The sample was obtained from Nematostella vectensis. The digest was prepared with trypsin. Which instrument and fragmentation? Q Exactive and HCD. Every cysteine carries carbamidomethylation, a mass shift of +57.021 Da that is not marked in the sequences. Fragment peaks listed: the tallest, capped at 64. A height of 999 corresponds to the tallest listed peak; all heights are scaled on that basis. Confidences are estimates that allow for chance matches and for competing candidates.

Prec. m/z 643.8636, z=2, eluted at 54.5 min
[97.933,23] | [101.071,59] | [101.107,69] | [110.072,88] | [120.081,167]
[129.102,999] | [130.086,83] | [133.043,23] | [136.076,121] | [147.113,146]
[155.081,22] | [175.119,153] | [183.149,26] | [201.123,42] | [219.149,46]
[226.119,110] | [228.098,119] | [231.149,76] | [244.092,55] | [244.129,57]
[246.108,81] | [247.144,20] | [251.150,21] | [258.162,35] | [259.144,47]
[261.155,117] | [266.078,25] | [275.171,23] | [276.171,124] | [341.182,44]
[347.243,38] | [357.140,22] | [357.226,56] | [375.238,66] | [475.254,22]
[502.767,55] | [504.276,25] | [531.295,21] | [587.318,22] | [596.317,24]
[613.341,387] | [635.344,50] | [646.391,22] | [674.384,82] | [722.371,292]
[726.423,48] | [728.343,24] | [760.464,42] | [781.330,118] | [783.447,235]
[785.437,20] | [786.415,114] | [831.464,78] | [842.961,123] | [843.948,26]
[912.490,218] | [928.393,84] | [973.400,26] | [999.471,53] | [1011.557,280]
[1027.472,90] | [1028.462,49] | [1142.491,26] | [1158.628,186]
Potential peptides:
#1 KFVEGLPQNVR (prob. 99%)
PTMs: none; Formula: C58H95N17O16; Calculated mass: 1285.7143 Da; Intensity explained: 38%; Bonds covered: 7 of 10; Protein match: Large ribosomal subunit protein bL12m (NEMVEDRAFT_v1g123898, A7SMP9); Position in protein: 114-124; Species: Nematostella vectensis; Observed mass: 1285.713 Da
What each peak is: 101.071 [imm. Q]; 101.107 [a1]; 120.081 [imm. F]; 175.119 [y1]; 258.162 [b2-H2O]; 259.144 [b2-NH3]; 276.171 [b2]; 347.243 [a3]; 357.226 [b3-H2O]; 375.238 [b3]; 504.276 [b4]; 596.317 [y5-NH3]; 613.341 [y5]; 646.391 [a6]; 674.384 [b6]; 726.423 [y6]; 783.447 [y7]; 912.490 [y8]; 1011.557 [y9]; 1158.628 [y10]